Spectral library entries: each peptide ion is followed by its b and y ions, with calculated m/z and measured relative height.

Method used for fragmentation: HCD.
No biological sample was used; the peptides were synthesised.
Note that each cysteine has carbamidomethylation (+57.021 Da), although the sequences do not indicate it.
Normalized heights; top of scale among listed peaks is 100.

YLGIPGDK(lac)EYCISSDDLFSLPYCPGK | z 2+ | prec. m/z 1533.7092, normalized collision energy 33
147.113	14	y1
204.134	7	y2
277.155	30	b2
301.187	60	y3
334.176	62	b3
749.848	100	y13++

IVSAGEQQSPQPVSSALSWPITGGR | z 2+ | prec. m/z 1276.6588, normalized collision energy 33
175.119	6	y1
213.160	5	b2
232.140	3	y2
289.162	13	y3
390.210	9	y4
503.294	3	y5
600.346	100	y6
786.426	16	y7
873.458	34	y8
900.442	8	b9
986.542	17	y9
1057.579	6	y10
1144.611	14	y11
1231.643	28	y12
1427.764	54	y14
1652.875	51	y16
1739.907	25	y17
1867.966	5	y18

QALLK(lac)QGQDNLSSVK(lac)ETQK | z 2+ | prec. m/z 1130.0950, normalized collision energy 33
147.113	9	y1
200.103	45	b2
275.171	9	y2
313.187	100	b3
376.219	51	y3
426.271	26	b4
505.262	31	y4
626.387	13	b5
705.378	80	y5
804.446	30	y6
891.478	32	y7
978.510	48	y8
1091.594	18	y9
1205.637	24	y10
1320.664	18	y11
1505.744	54	y13
1833.919	10	y15

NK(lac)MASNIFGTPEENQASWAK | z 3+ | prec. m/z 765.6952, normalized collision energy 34
147.113	36	y1
218.150	25	y2
315.166	74	b2
404.229	17	y3
446.207	24	b3
491.261	19	y4
517.244	29	b4
518.250	8	b9++
562.298	16	y5
580.273	46	y10++
604.276	12	b5
630.796	4	y11++
690.357	8	y6
718.319	38	b6
804.400	19	y7
831.403	53	b7
933.442	27	y8
1062.485	23	y9
1159.538	100	y10
1317.607	22	y12
1464.675	8	y13

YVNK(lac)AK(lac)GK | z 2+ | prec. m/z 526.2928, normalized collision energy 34
147.113	28	y1
204.134	13	y2
263.139	19	b2
395.227	7	y6++
404.250	47	y3
475.287	29	y4
675.404	14	y5
789.446	100	y6
888.515	14	y7

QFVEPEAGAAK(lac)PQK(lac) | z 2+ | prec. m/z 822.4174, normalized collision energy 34
347.193	4	y2
444.245	100	y3
504.245	4	b4
644.361	34	y4
715.398	9	y5
786.436	26	y6
914.494	10	y8

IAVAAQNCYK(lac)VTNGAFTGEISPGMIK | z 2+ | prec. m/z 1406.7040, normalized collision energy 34
147.113	3	y1
185.128	13	b2
260.197	9	y2
284.197	14	b3
355.234	11	b4
391.237	6	y3
426.271	8	b5
448.259	6	y4
545.312	100	y5
554.330	5	b6
632.344	63	y6
668.373	6	b7
745.428	16	y7
874.470	6	y8
931.492	20	y9
1032.539	17	y10
1179.608	14	y11
1250.645	5	y12
1307.666	14	y13
1421.709	11	y14
1522.757	26	y15
1562.763	3	b14
1621.825	13	y16
1821.942	6	y17

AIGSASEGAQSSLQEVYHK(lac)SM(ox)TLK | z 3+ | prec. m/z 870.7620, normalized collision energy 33
147.113	48	y1
185.128	100	b2
242.150	65	b3
260.197	15	y2
329.182	37	b4
361.245	25	y3
508.280	16	y4
595.312	33	y5
662.334	21	y10++
795.428	30	y6
826.422	37	y13++
869.938	81	y14++
932.487	56	y7
933.967	21	y15++
969.485	28	y16++
997.996	92	y17++
1062.518	48	y18++
1095.550	70	y8
1106.034	75	y19++
1141.552	24	y20++
1194.619	39	y9
1323.661	30	y10
1451.720	44	y11
1651.836	23	y13
1738.868	27	y14

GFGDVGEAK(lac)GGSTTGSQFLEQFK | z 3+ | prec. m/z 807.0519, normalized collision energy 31
147.113	68	y1
205.097	56	b2
262.119	31	b3
294.181	64	y2
377.146	50	b4
406.221	8	y6++
422.240	53	y3
467.219	15	b9++
476.214	40	b5
495.730	3	b10++
513.766	1	y8++
524.241	5	b11++
533.235	6	b6
542.277	1	y9++
551.282	71	y4
643.325	6	y11++
662.278	13	b7
664.366	52	y5
697.315	7	b15++
733.315	21	b8
811.435	100	y6
843.920	4	y15++
933.431	32	b9
939.493	28	y7
990.453	7	b10
1026.526	35	y8
1047.474	13	b11
1083.547	68	y9
1134.506	1	b12
1184.595	31	y10
1235.554	3	b13
1285.642	13	y11
1372.674	2	y12
1393.623	1	b15
1429.696	8	y13
1486.717	17	y14
1608.714	1	b17

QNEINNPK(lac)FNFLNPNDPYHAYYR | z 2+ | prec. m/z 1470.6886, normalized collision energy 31
175.119	19	y1
243.109	6	b2
338.182	10	y2
372.151	17	b3
485.235	7	b4
501.246	18	y3
572.283	21	y4
599.278	6	b5
709.342	15	y5
713.321	7	b6
810.374	4	b7
872.405	2	y6
965.947	1	y15++
969.458	100	y7
1010.490	4	b8
1084.485	9	y8
1114.532	5	y17++
1116.521	1	b18++
1157.559	3	b9
1171.553	1	y18++
1198.528	3	y9
1220.569	1	b20++
1228.575	1	y19++
1271.601	1	b10
1285.117	1	y20++
1295.580	43	y10
1349.638	1	y21++
1383.633	2	b22++
1406.659	1	y22++
1409.623	12	y11
1418.670	1	b11
1522.707	6	y12
1531.754	1	b12
1669.776	4	y13
1783.819	6	y14
1930.887	5	y15
1971.920	1	b16

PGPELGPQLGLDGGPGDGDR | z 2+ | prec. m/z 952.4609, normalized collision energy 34
155.081	25	b2
175.119	44	y1
252.134	6	b3
290.146	2	y2
347.167	73	y3
381.177	46	b4
462.194	2	y4
494.261	14	b5
519.216	1	y5
551.282	10	b6
616.269	9	y6
648.335	2	b7
673.290	7	y7
677.323	1	y14++
730.311	100	y8
762.376	1	y16++
776.394	5	b8
845.338	16	y9
875.424	4	y18++
889.478	4	b9
903.935	2	y19++
946.499	1	b10
958.422	9	y10
1015.444	55	y11
1128.528	27	y12
1174.610	6	b12
1231.632	3	b13
1256.587	5	y13
1353.639	49	y14
1410.661	78	y15
1523.745	19	y16
1652.787	4	y17

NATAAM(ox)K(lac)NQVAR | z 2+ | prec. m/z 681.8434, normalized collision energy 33
175.119	78	y1
186.087	69	b2
246.156	59	y2
287.135	28	b3
345.224	32	y3
358.172	8	b4
429.209	10	b5
467.742	25	y7++
473.283	35	y4
503.261	22	y8++
538.779	8	y9++
587.326	83	y5
589.303	14	y10++
787.442	86	y6
934.477	81	y7
1005.515	100	y8
1076.552	99	y9
1177.599	45	y10
1188.568	9	b11

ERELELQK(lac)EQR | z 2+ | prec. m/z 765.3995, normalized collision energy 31
175.119	79	y1
286.151	56	b2
303.178	100	y2
415.194	15	b3
432.220	15	y3
528.278	8	b4
549.793	10	b8++
614.314	1	b9++
622.828	11	y9++
657.320	17	b5
700.878	97	y10++
760.395	32	y5
770.404	3	b6
873.479	50	y6
898.463	7	b7
1002.521	14	y7
1098.579	10	b8
1115.605	17	y8
1227.622	42	b9
1244.648	24	y9
1355.680	4	b10

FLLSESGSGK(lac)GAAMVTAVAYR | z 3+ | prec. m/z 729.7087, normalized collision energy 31
175.119	23	y1
205.113	1	y3++
254.648	1	y4++
261.160	47	b2
338.182	13	y2
340.690	1	y6++
374.244	12	b3
390.224	4	y7++
409.219	19	y3
461.276	5	b4
491.263	4	y9++
508.288	22	y4
539.774	2	b10++
568.285	14	b11++
579.325	36	y5
590.318	5	b5
603.804	2	b12++
639.322	5	b13++
677.350	3	b6
680.373	100	y6
683.861	1	y13++
734.372	2	b7
754.377	2	b15++
779.441	61	y7
821.404	5	b8
878.425	3	b9
889.953	1	b18++
907.441	1	y18++
910.482	46	y8
925.472	1	b19++
981.519	29	y9
1020.525	1	y20++
1052.556	7	y10
1078.542	6	b10
1109.577	21	y11
1135.563	14	b11
1206.600	5	b12
1277.637	6	b13
1366.715	2	y13
1408.678	2	b14
1453.747	1	y14